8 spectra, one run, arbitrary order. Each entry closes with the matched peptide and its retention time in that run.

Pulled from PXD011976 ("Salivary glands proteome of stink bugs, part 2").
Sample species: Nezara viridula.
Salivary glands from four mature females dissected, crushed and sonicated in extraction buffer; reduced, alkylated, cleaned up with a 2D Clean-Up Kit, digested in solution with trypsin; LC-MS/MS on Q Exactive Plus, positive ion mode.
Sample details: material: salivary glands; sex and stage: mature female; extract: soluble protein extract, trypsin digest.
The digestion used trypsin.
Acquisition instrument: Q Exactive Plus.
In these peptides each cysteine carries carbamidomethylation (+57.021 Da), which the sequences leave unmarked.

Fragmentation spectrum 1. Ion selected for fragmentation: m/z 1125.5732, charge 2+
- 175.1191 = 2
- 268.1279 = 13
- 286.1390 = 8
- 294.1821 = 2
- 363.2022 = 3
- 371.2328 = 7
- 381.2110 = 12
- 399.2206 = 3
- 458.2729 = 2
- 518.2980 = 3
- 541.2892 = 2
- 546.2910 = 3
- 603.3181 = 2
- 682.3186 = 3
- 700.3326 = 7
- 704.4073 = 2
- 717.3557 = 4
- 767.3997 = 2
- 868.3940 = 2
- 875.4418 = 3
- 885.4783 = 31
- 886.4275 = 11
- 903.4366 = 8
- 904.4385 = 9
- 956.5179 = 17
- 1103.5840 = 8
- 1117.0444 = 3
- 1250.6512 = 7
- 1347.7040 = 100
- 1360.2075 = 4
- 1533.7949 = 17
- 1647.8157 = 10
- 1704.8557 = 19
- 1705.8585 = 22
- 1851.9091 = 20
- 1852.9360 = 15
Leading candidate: SPTIFGNWPFFAPTQTSPVR
Certainty: almost certain, 99%
Explained peaks: 175.1191 = y1 +R | 458.2729 = y4 +SPV | 885.4783 = y8 | 956.5179 = y9 +A | 1103.5840 = y10 +F | 1250.6512 = y11 +F | 1347.7040 = y12 +P | 1533.7949 = y13 +W | 767.3997 = y13^2+ | 1647.8157 = y14 +N | 1704.8557 = y15 +G | 1851.9091 = y16 +F | 286.1390 = b3 +SPT | 399.2206 = b4 +I | 546.2910 = b5 +F | 603.3181 = b6 +G | 717.3557 = b7 +N | 903.4366 = b8 +W | 268.1279 = b3-H2O | 381.2110 = b4-H2O | 700.3326 = b7-NH3 | 518.2980 = a5 | 875.4418 = a8 | 1117.0444 = p-NH3^2+ | 904.4385 = b8 M+1 | 1705.8585 = y15 M+1
Elution time: 61.3 minutes

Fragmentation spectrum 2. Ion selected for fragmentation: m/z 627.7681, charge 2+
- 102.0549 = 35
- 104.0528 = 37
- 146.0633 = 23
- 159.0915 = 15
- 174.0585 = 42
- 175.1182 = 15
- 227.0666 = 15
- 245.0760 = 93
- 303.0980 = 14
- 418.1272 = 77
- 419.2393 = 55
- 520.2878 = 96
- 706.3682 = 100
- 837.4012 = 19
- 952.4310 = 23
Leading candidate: [+42.0106]-MEDMWTPFR
Certainty: almost certain, 99%
Explained peaks: 175.1182 = y1 +R | 419.2393 = y3 +PF | 520.2878 = y4 +T | 706.3682 = y5 +W | 837.4012 = y6 +M | 952.4310 = y7 +D | 174.0585 = b1 +[+42.0106]-M | 303.0980 = b2 +E | 418.1272 = b3 +D | 146.0633 = a1 | 227.0666 = ED-H2O internal | 245.0760 = ED internal | 102.0549 = E immonium | 104.0528 = M immonium | 159.0915 = W immonium
Elution time: 57.4 minutes

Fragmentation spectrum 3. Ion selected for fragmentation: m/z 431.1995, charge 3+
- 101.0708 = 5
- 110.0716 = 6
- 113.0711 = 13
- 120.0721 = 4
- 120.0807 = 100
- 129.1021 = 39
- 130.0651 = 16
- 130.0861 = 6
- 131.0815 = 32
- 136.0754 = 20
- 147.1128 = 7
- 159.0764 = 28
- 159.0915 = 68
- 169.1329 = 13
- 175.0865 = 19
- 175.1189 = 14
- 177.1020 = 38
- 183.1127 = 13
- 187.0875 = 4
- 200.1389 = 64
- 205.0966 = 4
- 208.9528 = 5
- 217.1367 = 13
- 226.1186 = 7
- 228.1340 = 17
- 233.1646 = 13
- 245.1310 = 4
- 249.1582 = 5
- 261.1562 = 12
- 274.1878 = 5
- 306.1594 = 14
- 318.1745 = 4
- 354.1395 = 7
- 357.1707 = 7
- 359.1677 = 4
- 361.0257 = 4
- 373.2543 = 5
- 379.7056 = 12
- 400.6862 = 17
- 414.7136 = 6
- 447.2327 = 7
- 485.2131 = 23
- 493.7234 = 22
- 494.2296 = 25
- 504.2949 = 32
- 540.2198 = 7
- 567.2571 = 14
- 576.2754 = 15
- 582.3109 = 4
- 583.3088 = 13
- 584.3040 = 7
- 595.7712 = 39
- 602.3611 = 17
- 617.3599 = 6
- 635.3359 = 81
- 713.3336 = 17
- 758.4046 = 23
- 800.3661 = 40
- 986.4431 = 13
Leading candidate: TGFWSHEWNK
Certainty: almost certain, 99%
Explained peaks: 147.1128 = y1 +K | 261.1562 = y2 +N | 131.0815 = y2^2+ | 447.2327 = y3 +W | 576.2754 = y4 +E | 713.3336 = y5 +H | 357.1707 = y5^2+ | 800.3661 = y6 +S | 400.6862 = y6^2+ | 986.4431 = y7 +W | 493.7234 = y7^2+ | 567.2571 = y8^2+ +F | 595.7712 = y9^2+ +G | 159.0764 = b2 +TG | 129.1021 = y1-H2O | 130.0861 = y1-NH3 | 485.2131 = y7-NH3^2+ | 177.1020 = GF-CO internal | 205.0966 = GF internal | 354.1395 = SHE internal | 540.2198 = WSHE internal | 110.0716 = H immonium | 120.0807 = F immonium | 159.0915 = W immonium | 494.2296 = y7^2+ M+1
Elution time: 30.1 minutes

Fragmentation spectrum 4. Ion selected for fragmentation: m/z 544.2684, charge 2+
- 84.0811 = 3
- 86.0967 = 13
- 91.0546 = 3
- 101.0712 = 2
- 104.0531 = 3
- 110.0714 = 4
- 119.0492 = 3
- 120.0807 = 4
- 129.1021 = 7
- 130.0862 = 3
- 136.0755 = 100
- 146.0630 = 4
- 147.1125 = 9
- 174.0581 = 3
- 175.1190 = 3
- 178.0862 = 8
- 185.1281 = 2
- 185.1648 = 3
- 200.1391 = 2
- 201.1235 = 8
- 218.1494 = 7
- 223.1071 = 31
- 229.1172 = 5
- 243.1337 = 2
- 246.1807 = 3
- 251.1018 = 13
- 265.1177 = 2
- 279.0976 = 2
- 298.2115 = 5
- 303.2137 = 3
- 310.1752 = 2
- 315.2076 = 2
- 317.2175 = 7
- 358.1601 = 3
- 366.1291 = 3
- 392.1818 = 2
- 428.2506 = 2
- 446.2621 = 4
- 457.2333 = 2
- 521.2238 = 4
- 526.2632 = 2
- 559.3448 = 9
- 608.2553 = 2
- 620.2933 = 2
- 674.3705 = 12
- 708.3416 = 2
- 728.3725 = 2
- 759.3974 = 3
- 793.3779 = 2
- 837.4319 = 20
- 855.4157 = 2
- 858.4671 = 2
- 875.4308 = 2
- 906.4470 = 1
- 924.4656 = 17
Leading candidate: YSYDIEVAK
Certainty: almost certain, 99%
Explained peaks: 147.1125 = y1 +K | 218.1494 = y2 +A | 317.2175 = y3 +V | 446.2621 = y4 +E | 559.3448 = y5 +I | 674.3705 = y6 +D | 837.4319 = y7 +Y | 924.4656 = y8 +S | 251.1018 = b2 +YS | 129.1021 = y1-H2O | 130.0862 = y1-NH3 | 200.1391 = y2-H2O | 201.1235 = y2-NH3 | 428.2506 = y4-H2O | 906.4470 = y8-H2O | 223.1071 = a2 | 229.1172 = DI internal | 243.1337 = IE internal | 279.0976 = YD internal | 358.1601 = DIE internal | 366.1291 = SYD internal | 392.1818 = YDI internal | 521.2238 = YDIE internal | 84.0811 = K-NH3 immonium | 86.0967 = L/I immonium | 136.0755 = Y immonium
Elution time: 26.2 minutes

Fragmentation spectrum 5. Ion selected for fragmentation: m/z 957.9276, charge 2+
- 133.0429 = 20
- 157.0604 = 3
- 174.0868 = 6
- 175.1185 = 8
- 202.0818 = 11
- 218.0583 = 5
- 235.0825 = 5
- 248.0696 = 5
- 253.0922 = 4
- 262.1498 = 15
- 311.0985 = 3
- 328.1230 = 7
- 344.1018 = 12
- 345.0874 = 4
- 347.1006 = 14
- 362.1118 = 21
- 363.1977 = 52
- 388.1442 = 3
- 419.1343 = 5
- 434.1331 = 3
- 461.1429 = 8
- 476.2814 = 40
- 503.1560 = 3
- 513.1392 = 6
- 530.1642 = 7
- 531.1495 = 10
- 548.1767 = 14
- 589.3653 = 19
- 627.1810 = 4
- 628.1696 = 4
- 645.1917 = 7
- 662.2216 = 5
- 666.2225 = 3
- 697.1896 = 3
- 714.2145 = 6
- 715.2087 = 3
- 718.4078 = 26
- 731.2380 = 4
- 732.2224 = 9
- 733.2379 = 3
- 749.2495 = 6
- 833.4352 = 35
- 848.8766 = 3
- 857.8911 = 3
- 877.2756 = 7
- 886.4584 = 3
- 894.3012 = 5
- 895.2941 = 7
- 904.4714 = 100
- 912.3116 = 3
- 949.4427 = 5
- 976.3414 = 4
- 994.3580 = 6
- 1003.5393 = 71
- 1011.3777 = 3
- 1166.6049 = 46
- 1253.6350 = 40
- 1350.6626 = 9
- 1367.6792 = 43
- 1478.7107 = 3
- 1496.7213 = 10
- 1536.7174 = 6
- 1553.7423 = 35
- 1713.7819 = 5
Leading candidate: NSCGENSYVADEIITSR
Certainty: almost certain, 99%
Explained peaks: 175.1185 = y1 +R | 262.1498 = y2 +S | 363.1977 = y3 +T | 476.2814 = y4 +I | 589.3653 = y5 +I | 718.4078 = y6 +E | 833.4352 = y7 +D | 904.4714 = y8 +A | 1003.5393 = y9 +V | 1166.6049 = y10 +Y | 1253.6350 = y11 +S | 1367.6792 = y12 +N | 1496.7213 = y13 +E | 1553.7423 = y14 +G | 1713.7819 = y15 +C | 202.0818 = b2 +NS | 362.1118 = b3 +C | 419.1343 = b4 +G | 548.1767 = b5 +E | 662.2216 = b6 +N | 749.2495 = b7 +S | 912.3116 = b8 +Y | 1011.3777 = b9 +V | 886.4584 = y8-H2O | 1350.6626 = y12-NH3 | 1478.7107 = y13-H2O | 1536.7174 = y14-NH3 | 848.8766 = y15-NH3^2+ | 344.1018 = b3-H2O | 345.0874 = b3-NH3 | 530.1642 = b5-H2O | 531.1495 = b5-NH3 | 645.1917 = b6-NH3 | 731.2380 = b7-H2O | 732.2224 = b7-NH3 | 894.3012 = b8-H2O | 895.2941 = b8-NH3 | 994.3580 = b9-NH3 | 174.0868 = a2 | 218.0583 = CG internal | 248.0696 = SC internal | 347.1006 = CGE internal | 388.1442 = GENS internal | 434.1331 = SCGE internal | 461.1429 = CGEN internal | 133.0429 = C(cam) immonium
Elution time: 31.5 minutes

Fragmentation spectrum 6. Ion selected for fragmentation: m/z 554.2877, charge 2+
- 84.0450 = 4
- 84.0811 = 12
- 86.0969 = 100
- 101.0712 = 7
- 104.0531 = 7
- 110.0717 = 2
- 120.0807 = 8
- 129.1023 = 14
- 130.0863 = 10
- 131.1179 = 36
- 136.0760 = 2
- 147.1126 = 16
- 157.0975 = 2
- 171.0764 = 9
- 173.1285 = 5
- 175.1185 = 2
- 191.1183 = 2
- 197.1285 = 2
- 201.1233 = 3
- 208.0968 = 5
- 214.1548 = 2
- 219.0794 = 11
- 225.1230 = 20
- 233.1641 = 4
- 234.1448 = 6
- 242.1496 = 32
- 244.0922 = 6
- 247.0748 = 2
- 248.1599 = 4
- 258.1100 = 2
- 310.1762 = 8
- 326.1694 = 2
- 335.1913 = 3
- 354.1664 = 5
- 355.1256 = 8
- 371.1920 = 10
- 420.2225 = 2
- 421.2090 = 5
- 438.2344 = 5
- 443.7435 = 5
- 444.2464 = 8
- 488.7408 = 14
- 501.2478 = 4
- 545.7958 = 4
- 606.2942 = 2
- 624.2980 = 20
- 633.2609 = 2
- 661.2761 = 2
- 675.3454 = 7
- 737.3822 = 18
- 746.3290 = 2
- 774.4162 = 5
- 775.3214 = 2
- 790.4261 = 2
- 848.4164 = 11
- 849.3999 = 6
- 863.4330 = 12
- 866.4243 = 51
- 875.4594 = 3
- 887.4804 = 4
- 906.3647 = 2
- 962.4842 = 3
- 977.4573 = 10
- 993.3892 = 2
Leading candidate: LQELADQYK
Certainty: almost certain, 99%
Explained peaks: 147.1126 = y1 +K | 310.1762 = y2 +Y | 438.2344 = y3 +Q | 624.2980 = y5 +AD | 737.3822 = y6 +L | 866.4243 = y7 +E | 242.1496 = b2 +LQ | 371.1920 = b3 +E | 129.1023 = y1-H2O | 130.0863 = y1-NH3 | 420.2225 = y3-H2O | 421.2090 = y3-NH3 | 848.4164 = y7-H2O | 849.3999 = y7-NH3 | 977.4573 = y8-NH3 | 488.7408 = y8-H2O^2+ | 225.1230 = b2-NH3 | 354.1664 = b3-NH3 | 214.1548 = a2 | 244.0922 = DQ internal | 258.1100 = QE internal | 84.0450 = E-H2O immonium | 84.0811 = K-NH3 immonium | 86.0969 = L/I immonium | 101.0712 = Q immonium | 136.0760 = Y immonium
Elution time: 20.4 minutes

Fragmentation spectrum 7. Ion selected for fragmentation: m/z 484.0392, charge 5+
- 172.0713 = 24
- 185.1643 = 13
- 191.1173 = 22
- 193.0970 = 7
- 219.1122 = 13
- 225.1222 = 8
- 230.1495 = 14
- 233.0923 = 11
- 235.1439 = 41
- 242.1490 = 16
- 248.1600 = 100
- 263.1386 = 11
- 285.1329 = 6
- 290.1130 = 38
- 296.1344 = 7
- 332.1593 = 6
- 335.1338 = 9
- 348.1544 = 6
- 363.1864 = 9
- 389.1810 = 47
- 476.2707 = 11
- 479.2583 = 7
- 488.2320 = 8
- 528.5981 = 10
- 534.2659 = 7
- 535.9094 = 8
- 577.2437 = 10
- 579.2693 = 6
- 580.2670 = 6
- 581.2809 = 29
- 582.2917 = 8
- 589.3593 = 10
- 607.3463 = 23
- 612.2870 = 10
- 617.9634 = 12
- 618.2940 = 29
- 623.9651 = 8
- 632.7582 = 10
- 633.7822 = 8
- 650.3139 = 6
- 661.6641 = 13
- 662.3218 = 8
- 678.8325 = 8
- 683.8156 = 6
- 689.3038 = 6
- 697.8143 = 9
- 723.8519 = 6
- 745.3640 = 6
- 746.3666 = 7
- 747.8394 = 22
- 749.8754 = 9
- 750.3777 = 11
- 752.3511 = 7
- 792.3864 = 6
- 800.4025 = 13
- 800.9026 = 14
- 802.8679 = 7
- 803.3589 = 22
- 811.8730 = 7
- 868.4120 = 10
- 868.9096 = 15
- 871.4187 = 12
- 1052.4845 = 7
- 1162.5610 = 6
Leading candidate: GNYVLQSAHFHYGSEHLIDTK
Certainty: almost certain, 99%
Explained peaks: 248.1600 = y2 +TK | 363.1864 = y3 +D | 476.2707 = y4 +I | 589.3593 = y5 +L | 1162.5610 = y10 | 650.3139 = y11^2+ +H | 723.8519 = y12^2+ +F | 792.3864 = y13^2+ +H | 871.4187 = y15^2+ +SA | 581.2809 = y15^3+ | 623.9651 = y16^3+ +Q | 661.6641 = y17^3+ +L | 172.0713 = b2 +GN | 335.1338 = b3 +Y | 230.1495 = y2-H2O | 296.1344 = SAH internal | 479.2583 = HLID internal
Elution time: 30.8 minutes

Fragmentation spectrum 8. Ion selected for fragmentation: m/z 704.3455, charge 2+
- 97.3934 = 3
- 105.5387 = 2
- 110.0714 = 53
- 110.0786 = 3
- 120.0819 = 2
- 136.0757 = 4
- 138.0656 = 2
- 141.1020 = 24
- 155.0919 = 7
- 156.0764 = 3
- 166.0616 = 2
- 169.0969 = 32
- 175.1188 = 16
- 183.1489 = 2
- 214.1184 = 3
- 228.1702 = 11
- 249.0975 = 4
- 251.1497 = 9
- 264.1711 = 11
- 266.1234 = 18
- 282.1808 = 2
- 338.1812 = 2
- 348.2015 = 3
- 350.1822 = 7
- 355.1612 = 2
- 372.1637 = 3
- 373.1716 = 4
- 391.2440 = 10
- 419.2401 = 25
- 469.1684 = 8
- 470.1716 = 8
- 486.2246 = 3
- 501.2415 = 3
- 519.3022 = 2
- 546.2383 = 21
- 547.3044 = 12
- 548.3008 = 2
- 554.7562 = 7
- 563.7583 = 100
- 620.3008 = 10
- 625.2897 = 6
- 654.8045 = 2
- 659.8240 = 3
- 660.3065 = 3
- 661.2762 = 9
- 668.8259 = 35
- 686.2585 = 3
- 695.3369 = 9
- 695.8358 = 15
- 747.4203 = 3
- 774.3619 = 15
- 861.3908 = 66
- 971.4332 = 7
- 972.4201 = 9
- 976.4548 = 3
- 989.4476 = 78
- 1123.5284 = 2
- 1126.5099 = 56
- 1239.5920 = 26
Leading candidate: APIHQSLCYYR
Certainty: almost certain, 99%
Explained peaks: 175.1188 = y1 +R | 338.1812 = y2 +Y | 501.2415 = y3 +Y | 661.2762 = y4 +C | 774.3619 = y5 +L | 861.3908 = y6 +S | 989.4476 = y7 +Q | 1126.5099 = y8 +H | 563.7583 = y8^2+ | 1239.5920 = y9 +I | 620.3008 = y9^2+ | 668.8259 = y10^2+ +P | 169.0969 = b2 +AP | 282.1808 = b3 +I | 419.2401 = b4 +H | 747.4203 = b7 +QSL | 971.4332 = y7-H2O | 972.4201 = y7-NH3 | 486.2246 = y7-H2O^2+ | 554.7562 = y8-H2O^2+ | 659.8240 = y10-H2O^2+ | 660.3065 = y10-NH3^2+ | 264.1711 = b3-H2O | 141.1020 = a2 | 391.2440 = a4 | 695.3369 = p-H2O^2+ | 695.8358 = p-NH3^2+ | 251.1497 = IH internal | 266.1234 = HQ internal | 348.2015 = PIH internal | 110.0714 = H immonium | 136.0757 = Y immonium
Elution time: 21.4 minutes